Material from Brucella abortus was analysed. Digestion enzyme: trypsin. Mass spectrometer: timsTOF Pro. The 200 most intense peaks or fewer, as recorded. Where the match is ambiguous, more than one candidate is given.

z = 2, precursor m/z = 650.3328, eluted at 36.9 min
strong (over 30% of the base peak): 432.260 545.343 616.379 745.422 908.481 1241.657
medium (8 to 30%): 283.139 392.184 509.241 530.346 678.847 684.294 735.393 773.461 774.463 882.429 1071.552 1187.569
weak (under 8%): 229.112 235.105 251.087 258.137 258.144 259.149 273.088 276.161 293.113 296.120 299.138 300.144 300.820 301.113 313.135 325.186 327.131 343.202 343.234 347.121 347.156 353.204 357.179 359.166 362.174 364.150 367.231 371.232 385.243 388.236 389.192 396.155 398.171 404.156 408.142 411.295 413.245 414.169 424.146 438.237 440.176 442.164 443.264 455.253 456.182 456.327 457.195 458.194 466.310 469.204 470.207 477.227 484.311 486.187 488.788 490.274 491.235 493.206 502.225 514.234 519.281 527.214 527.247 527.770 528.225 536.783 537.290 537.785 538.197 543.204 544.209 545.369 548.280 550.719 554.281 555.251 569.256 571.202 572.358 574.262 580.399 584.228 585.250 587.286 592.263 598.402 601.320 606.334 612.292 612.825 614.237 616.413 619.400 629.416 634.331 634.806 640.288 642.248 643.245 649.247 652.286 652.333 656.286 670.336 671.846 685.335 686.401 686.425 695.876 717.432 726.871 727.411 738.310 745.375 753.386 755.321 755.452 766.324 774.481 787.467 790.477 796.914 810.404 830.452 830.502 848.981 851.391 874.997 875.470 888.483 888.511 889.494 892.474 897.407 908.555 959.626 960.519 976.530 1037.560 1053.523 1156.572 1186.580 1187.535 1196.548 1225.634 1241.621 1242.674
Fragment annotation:
  432.260 y4
  545.343 y5
  616.379 y6
  745.422 y7
  908.481 y8
  1071.552 y9
  1186.580 y10
  392.184 b3
  555.251 b4
  684.294 b5
  755.321 b6
  727.411 y7-H2O
  527.770 y9-NH3^2
  258.144 int. GVT
  293.113 int. YE
  364.150 int. YEA
  371.232 int. LGVT
  442.164 int. DYY
  456.182 int. YYE
  527.214 int. YYEA
Top hit: IDYYEALGVTR
P(correct): 0.99
Alternative assignments: none
Elemental formula: C59H90N14O19
Precursor mass error: +0.3 ppm
Share of listed intensity explained: 38%
From protein: Chaperone protein DnaJ (dnaJ, Q57AD6)
Organism: Brucella abortus
Measured neutral mass: 1298.651 Da
Order not shown by the fragments: G8-R11